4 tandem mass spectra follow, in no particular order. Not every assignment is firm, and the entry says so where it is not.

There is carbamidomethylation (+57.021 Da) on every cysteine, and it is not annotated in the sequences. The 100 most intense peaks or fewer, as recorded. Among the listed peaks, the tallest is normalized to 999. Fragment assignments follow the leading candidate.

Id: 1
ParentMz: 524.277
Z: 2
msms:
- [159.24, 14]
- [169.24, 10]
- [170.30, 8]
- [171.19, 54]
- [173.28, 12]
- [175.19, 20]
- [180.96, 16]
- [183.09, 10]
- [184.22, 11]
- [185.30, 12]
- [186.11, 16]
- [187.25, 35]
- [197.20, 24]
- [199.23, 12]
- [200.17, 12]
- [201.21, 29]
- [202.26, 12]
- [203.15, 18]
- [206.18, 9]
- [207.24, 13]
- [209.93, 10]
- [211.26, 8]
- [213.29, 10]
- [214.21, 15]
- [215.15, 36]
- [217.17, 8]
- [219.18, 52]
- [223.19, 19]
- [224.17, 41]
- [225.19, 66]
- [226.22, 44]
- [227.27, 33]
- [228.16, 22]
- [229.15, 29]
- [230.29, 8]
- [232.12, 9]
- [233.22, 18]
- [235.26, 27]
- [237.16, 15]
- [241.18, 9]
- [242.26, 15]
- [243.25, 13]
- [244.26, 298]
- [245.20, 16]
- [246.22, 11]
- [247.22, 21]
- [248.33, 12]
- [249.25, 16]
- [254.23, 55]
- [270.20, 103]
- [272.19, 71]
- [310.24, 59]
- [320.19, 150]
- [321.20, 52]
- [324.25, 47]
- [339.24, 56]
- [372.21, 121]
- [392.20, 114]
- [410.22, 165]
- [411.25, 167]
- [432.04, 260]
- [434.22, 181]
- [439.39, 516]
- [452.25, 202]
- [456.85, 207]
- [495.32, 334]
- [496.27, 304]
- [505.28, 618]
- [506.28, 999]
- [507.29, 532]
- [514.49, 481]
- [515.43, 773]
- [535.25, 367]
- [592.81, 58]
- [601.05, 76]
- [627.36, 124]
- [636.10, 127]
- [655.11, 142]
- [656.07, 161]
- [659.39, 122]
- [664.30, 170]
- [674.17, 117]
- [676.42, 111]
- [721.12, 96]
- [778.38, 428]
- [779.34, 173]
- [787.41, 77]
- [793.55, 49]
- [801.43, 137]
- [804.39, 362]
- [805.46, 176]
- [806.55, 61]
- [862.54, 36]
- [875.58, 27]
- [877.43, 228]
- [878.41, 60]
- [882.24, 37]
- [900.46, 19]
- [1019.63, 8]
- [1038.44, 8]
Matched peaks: y2 +PK at 244.26, y3 +Q at 372.21, y4 +Y at 535.25, y5 +E at 664.30, y6 +N at 778.38, y7 +V at 877.43, y7++ at 439.39, b2 +GL at 171.19, b3 +V at 270.20, b6 +NEY at 676.42, b7 +Q at 804.39, b6-NH3 at 659.39, b7-NH3 at 787.41, precursor-H2O++ at 515.43, y6 isotope at 779.34, b7 isotope at 805.46, y7 isotope at 878.41
Call: GLVNEYQPK
Probability: 99%
PTMs: none
Backbone bonds with an ion: 6 of 8
Neutral mass: 1046.539 Da

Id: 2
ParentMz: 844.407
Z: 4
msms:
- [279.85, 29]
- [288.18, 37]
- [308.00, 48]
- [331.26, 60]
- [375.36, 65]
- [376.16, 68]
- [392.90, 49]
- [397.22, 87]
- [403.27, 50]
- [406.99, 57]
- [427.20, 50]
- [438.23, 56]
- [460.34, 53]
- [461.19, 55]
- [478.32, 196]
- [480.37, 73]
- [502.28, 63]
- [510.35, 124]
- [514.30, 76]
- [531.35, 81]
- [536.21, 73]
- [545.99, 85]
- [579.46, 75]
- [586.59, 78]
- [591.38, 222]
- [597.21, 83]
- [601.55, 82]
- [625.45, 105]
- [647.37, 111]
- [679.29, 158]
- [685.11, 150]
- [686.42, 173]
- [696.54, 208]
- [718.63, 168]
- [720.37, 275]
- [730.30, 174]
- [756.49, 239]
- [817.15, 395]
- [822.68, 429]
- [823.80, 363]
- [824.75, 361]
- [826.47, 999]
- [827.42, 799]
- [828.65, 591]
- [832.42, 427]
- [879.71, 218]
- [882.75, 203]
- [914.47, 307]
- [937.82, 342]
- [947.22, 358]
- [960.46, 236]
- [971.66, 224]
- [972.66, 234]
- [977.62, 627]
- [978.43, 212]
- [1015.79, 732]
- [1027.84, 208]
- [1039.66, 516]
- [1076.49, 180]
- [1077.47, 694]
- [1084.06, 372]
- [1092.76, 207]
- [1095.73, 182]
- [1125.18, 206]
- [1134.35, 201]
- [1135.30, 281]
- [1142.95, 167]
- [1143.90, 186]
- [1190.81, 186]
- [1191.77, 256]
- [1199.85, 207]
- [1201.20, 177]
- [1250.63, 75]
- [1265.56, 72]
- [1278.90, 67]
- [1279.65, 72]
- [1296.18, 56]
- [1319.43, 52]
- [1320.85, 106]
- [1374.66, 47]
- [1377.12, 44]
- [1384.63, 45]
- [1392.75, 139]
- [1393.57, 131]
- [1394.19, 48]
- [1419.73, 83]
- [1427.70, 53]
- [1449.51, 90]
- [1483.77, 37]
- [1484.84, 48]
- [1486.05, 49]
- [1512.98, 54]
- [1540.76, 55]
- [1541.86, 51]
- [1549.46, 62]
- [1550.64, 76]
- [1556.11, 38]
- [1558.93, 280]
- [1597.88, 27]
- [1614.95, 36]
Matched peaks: y3 +ALK at 331.26, y4 +M[Oxidation] at 478.32, y5 +L at 591.38, y6 +E at 720.37, y8 +QE at 977.62, y9++ +L at 545.99, y10 +T at 1191.77, y11 +E at 1320.85, y12 +Y at 1483.77, y21++ at 1296.18, b14++ at 817.15, b15++ +M at 882.75, b17++ +QY at 1027.84, b18++ +E at 1092.76, b19++ +T at 1142.95, b20++ +L at 1199.85, b23++ +QEE at 1392.75, b24++ +L at 1449.51, y4-H2O at 460.34, y8-NH3 at 960.46, b4-H2O at 438.23, b8-NH3 at 914.47, b19-H2O++ at 1134.35, b20-H2O++ at 1190.81, a7 at 756.49, y8 isotope at 978.43
Call: QVLDNLTM[Oxidation]EKSDLEMQYETLQEELM[Oxidation]ALK
Probability: 55%
Competing matches: QVLDNLTMEKSDLEM[Oxidation]QYETLQEELM[Oxidation]ALK (35%)
Taxon: Homo sapiens
Neutral mass: 3373.599 Da

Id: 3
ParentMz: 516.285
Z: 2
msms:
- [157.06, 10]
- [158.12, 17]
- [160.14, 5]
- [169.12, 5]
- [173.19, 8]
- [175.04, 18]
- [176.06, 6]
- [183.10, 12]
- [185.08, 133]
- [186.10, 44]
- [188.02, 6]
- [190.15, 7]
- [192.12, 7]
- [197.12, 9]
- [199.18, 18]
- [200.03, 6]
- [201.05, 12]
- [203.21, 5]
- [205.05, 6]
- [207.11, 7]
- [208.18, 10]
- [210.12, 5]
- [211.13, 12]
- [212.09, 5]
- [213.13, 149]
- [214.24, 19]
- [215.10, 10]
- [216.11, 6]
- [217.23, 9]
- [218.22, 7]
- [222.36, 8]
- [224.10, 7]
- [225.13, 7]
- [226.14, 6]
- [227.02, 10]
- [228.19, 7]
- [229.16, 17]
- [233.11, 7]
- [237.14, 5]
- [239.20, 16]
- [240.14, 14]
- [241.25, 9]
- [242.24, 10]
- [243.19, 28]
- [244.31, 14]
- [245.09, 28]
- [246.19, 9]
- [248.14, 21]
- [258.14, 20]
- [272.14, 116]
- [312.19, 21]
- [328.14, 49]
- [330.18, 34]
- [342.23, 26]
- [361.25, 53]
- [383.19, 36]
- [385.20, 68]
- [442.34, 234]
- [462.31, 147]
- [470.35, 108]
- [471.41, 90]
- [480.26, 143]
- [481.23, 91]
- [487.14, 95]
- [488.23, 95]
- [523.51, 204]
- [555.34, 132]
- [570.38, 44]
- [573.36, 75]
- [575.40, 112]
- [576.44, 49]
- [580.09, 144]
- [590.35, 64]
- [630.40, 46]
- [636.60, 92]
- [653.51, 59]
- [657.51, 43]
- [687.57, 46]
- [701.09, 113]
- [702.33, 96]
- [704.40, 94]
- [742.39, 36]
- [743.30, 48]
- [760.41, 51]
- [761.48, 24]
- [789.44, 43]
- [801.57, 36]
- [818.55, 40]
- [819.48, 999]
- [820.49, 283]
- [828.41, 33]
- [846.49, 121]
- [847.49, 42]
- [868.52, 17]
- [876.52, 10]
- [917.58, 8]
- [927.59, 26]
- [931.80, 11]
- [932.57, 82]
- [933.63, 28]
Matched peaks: y2 +PR at 272.14, y3 +I at 385.20, y4 +G at 442.34, y5 +I at 555.34, y7 +SF at 789.44, y8 +G at 846.49, b2 +NA at 186.10, b3 +G at 243.19, b4 +S at 330.18, b6 +FI at 590.35, b8 +GI at 760.41, y8-H2O at 828.41, b4-H2O at 312.19, b6-NH3 at 573.36, b7-NH3 at 630.40, b8-H2O at 742.39, b8-NH3 at 743.30, b8 isotope at 761.48, y8 isotope at 847.49
Call: NAGSFIGIPR
Probability: 99%
PTMs: none
Backbone bonds with an ion: 7 of 9
Neutral mass: 1030.555 Da

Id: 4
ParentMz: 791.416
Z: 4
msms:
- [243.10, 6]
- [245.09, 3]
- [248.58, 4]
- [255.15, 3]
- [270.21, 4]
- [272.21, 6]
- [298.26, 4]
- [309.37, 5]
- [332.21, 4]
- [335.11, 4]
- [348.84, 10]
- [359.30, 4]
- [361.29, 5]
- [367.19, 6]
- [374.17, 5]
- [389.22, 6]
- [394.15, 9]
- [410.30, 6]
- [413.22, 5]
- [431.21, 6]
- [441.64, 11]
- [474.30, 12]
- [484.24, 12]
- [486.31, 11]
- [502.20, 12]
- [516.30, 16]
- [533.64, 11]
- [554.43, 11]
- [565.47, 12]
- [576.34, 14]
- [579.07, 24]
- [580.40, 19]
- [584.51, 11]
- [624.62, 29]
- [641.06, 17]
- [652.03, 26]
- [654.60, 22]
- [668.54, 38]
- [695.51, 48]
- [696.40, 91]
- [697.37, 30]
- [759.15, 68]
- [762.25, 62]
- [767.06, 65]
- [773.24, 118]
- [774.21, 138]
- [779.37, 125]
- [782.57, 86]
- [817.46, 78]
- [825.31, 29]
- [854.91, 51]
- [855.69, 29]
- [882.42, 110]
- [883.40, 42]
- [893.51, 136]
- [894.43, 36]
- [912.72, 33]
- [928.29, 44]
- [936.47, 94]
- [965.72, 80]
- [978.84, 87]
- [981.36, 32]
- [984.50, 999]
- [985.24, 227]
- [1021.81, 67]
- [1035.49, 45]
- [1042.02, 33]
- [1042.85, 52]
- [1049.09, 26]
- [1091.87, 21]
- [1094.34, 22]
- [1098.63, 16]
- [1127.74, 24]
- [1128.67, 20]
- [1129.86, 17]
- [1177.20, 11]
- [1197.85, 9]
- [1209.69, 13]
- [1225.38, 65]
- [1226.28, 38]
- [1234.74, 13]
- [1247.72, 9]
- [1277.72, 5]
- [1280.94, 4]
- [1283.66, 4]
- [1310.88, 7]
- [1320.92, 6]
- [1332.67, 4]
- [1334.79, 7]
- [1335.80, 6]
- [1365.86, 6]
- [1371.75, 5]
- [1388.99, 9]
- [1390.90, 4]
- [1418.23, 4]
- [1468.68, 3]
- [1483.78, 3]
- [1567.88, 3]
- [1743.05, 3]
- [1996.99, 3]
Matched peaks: y6 at 696.40, y7 +E at 825.31, y8 +G at 882.42, y9 +V at 981.36, y14++ at 782.57, y23+++ at 854.91, y25+++ +ED at 936.47, y27+++ +GS at 984.50, b17++ at 928.29, b19++ +VE at 1042.02, b20++ +V at 1091.87, y14-H2O++ at 773.24, y24+++ or b9-NH3 at 893.51, y6 isotope at 697.37, y8 isotope at 883.40
Call: VLGSEDLPVFALQDDRVVEVVGEPTSVHR
Probability: 99%
PTMs: none
Backbone bonds with an ion: 10 of 28
Neutral mass: 3161.635 Da

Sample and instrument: Source species: Arabidopsis thaliana. Proteins were cut into peptides with trypsin. Analysis was carried out on LTQ Orbitrap Velos. Fragment m/z values are accurate only to about 0.5.